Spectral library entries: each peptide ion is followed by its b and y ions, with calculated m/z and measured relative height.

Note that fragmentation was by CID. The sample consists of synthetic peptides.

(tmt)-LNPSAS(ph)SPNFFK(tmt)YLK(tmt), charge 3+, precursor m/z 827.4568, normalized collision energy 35
343.254 12 b1
376.276 11 y1
457.297 23 b2
489.360 5 y2
505.344 4 y4++
554.350 1 b3
578.878 6 y5++
641.382 4 b4
652.423 22 y3
709.434 5 y7++
712.419 6 b5
757.960 40 y8++
801.476 100 y9++
879.417 1 b6
884.976 3 y10++
914.974 12 b12++
920.494 2 y11++
964.010 63 y12++
966.450 2 b7
996.505 4 b13++
1009.681 4 y4
1012.537 24 y13++
1053.047 3 b14++
1063.502 1 b8
1069.558 6 y14++
1156.749 3 y5
1177.545 1 b9

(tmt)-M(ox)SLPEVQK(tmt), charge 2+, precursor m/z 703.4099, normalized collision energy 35
376.276 10 y1
377.206 7 b1
464.238 8 b2
504.334 13 y2
577.322 33 b3
603.403 20 y3
674.374 2 b4
732.445 2 y4
803.417 10 b5
829.498 100 y5
902.485 7 b6
942.582 11 y6
1029.614 22 y7
1030.544 10 b7

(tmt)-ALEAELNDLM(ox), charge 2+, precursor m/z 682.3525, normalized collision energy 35
279.137 8 y2
301.207 1 b1
394.164 8 y3
414.291 4 b2
508.207 16 y4
543.334 52 b3
614.371 10 b4
621.291 14 y5
743.414 25 b5
750.334 6 y6
821.371 5 y7
856.498 35 b6
950.414 2 y8
970.541 23 b7
1063.498 2 y9
1085.568 39 b8
1198.652 100 b9

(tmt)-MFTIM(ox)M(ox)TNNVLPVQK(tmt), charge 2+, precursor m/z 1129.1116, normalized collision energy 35
376.276 10 y1
504.334 10 y2
508.279 2 b2
603.403 2 y3
609.327 8 b3
700.456 100 y4
722.411 12 b4
813.540 35 y5
869.446 10 b5
912.608 8 y6
1016.482 5 b6
1026.651 8 y7
1140.694 5 y8
1231.572 2 b8
1241.741 8 y9
1345.615 2 b9
1388.777 5 y10
1444.684 15 b10
1535.812 2 y11
1557.768 32 b11
1753.889 2 b13
1881.947 2 b14

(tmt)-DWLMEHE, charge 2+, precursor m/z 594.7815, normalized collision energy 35
273.105 4 y4++
285.119 23 y2
329.647 1 y5++
345.197 21 b1
414.162 6 y3
422.687 3 y6++
521.255 94 b6++
531.276 11 b2
545.202 20 y4
644.361 26 b3
658.286 13 y5
775.401 33 b4
844.366 11 y6
904.444 100 b5
1041.503 2 b6

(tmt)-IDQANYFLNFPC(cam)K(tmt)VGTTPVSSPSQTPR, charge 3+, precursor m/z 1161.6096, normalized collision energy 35
343.254 5 b1
373.219 2 y3
458.281 43 b2
501.278 4 y4
578.801 2 y11++
586.340 16 b3
588.310 3 y5
629.325 4 y12++
657.377 13 b4
685.363 18 y6
771.420 24 b5
772.395 23 y7
859.427 20 y8
885.999 10 y15++
934.483 27 b6
958.495 7 y9
966.015 3 y16++
1014.541 100 y17++
1035.548 27 b13++
1055.548 82 y10
1081.552 31 b7
1085.082 58 b14++
1088.075 49 y18++
1113.593 26 b15++
1145.097 13 y19++
1194.636 22 b8
1201.639 21 y20++
1214.640 34 b17++
1257.643 17 y12
1263.167 2 b18++
1275.173 18 y21++
1308.679 33 b9
1312.701 21 b19++
1314.665 64 y13
1356.217 21 b20++
1399.733 13 b21++
1413.733 39 y14
1449.245 18 y24++
1455.747 35 b10
1491.775 11 b23++
1513.274 59 y25++
1552.800 5 b11
1555.805 6 b24++
1570.787 31 y26++
1606.328 7 b25++
1654.855 12 b26++
1712.830 5 b12
1770.991 2 y15
1931.022 2 y16

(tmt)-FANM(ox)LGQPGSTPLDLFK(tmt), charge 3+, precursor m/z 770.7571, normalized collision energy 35
376.276 27 y1
377.239 6 b1
448.276 5 b2
481.300 32 y6++
523.344 36 y2
531.823 7 y7++
562.319 5 b3
575.339 2 y8++
603.850 2 y9++
636.428 14 y3
652.377 68 y10++
709.354 14 b4
716.406 7 y11++
744.917 9 y12++
751.455 24 y4
801.459 2 y13++
822.438 8 b5
864.539 3 y5
874.976 2 y14++
879.460 7 b6
931.998 2 y15++
961.592 57 y6
1007.518 100 b7
1062.640 8 y7
1149.672 2 y8
1161.592 3 b9
1206.693 2 y9
1248.624 4 b10
1303.746 13 y10
1349.672 11 b11

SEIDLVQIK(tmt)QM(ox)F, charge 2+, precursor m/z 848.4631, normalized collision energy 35
313.122 4 y2
330.166 2 b3
441.180 9 y3
445.193 4 b4
520.294 3 y6++
558.277 9 b5
569.828 7 y7++
626.370 8 y8++
628.377 5 b9++
657.345 22 b6
683.884 33 y9++
692.406 17 b10++
740.426 9 y10++
765.924 100 b11++
785.404 13 b7
798.438 68 y4
804.947 10 y11++
898.488 24 b8
911.522 22 y5
1039.581 51 y6
1138.649 17 y7
1251.733 2 y8
1255.746 29 b9
1366.760 2 y9
1383.804 8 b10

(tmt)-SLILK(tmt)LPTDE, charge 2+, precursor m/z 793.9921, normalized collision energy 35
317.202 7 b1
430.286 12 b2
461.188 9 y4
507.360 46 b5++
522.811 1 y7++
543.370 20 b3
563.902 53 b6++
574.272 7 y5
579.353 2 y8++
612.428 5 b7++
635.895 3 y9++
656.454 15 b4
662.952 19 b8++
720.466 100 b9++
931.530 14 y6
1013.712 12 b5
1044.614 17 y7
1126.796 14 b6
1157.698 8 y8
1270.782 5 y9

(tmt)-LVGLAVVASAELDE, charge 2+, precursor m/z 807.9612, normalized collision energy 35
263.087 3 y2
343.254 8 b1
376.171 12 y3
442.323 13 b2
499.344 2 b3
505.214 17 y4
576.251 13 y5
612.428 15 b4
663.283 47 y6
683.465 27 b5
734.320 92 y7
782.534 82 b6
833.389 42 y8
881.602 100 b7
932.457 15 y9
952.639 88 b8
1003.494 8 y10
1039.671 30 b9
1110.708 12 b10
1173.600 10 y12
1239.751 28 b11
1272.668 7 y13
1352.835 5 b12

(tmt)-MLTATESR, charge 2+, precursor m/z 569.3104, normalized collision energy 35
175.119 14 y1
246.624 7 y4++
262.151 77 y2
282.143 1 y5++
332.667 1 y6++
361.211 23 b1
389.209 1 y7++
391.194 2 y3
474.295 21 b2
492.241 10 y4
563.278 29 y5
575.342 9 b3
646.380 18 b4
664.326 24 y6
747.427 18 b5
777.410 29 y7
876.470 100 b6
963.502 20 b7

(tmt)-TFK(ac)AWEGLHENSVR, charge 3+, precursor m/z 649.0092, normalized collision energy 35
274.187 2 y2
324.700 13 b3++
331.218 6 b1
360.218 4 b4++
361.219 8 y3
371.186 68 y6++
427.728 8 y7++
453.258 36 b5++
456.238 31 y8++
475.262 42 y4
478.286 10 b2
517.779 8 b6++
520.760 6 y9++
546.290 36 b7++
602.832 8 b8++
604.305 65 y5
613.799 30 y10++
671.361 28 b9++
719.429 100 b4
734.371 6 y12++
735.883 34 b10++
741.364 81 y6
792.904 18 b11++
807.905 4 y13++
836.420 13 b12++
854.448 13 y7
885.954 12 b13++
905.508 24 b5
911.469 60 y8
1034.551 22 b6
1040.512 19 y9
1091.572 20 b7
1204.656 16 b8
1226.591 3 y10
1297.628 1 y11

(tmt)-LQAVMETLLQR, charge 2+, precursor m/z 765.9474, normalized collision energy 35
303.178 4 y2
315.700 23 y5++
343.254 50 b1
416.262 8 y3
471.313 67 b2
495.276 1 y8++
529.346 11 y4
530.795 1 y9++
542.350 65 b3
630.393 96 y5
641.418 97 b4
759.436 13 y6
772.459 31 b5
890.476 69 y7
901.501 80 b6
989.545 59 y8
1002.549 39 b7
1060.582 75 y9
1115.633 33 b8
1188.641 100 y10
1228.717 33 b9
1356.776 20 b10